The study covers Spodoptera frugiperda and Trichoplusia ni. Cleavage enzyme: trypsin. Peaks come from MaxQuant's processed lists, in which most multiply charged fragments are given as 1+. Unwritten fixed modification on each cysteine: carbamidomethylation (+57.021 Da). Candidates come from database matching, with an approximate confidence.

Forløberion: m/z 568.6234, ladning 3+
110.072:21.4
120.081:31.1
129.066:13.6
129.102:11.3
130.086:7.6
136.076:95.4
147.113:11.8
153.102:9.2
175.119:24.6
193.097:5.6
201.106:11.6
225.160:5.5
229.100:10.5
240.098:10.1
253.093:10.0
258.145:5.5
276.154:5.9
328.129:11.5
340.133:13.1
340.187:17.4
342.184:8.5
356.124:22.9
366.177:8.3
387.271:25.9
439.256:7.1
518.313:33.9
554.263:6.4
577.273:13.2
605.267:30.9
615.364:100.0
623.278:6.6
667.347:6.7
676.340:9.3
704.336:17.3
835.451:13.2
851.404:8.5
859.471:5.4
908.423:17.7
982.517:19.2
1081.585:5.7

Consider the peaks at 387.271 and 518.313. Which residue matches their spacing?
The peaks are 131.042 apart, matching methionine (M) with residue mass 131.040.

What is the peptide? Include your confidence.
{"EQIDHVFGYPMLVR": "near certain"}

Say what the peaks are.
y1+ 175.119, y3+ 387.271, y4+ 518.313, y5+ 615.364, y7+ 835.451, y8+ 982.517, y9+ 1081.585, b5+ 623.278, b2-H2O+ 240.098, b5-H2O+ 605.267, b6-H2O+ 704.336, b7-H2O+ 851.404, b8-H2O+ 908.423, internal PM-CO 201.106, internal PM 229.100, internal DH 253.093, internal PML 342.184, internal IDH 366.177, Imm-H 110.072, Imm-F 120.081, Imm-Y 136.076

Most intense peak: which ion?
Assignment for m/z 615.364: y5+, i.e. the last 5 residues (PMLVR), charge 1+.

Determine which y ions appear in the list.
y1, y3, y4, y5, y7, y8 and y9.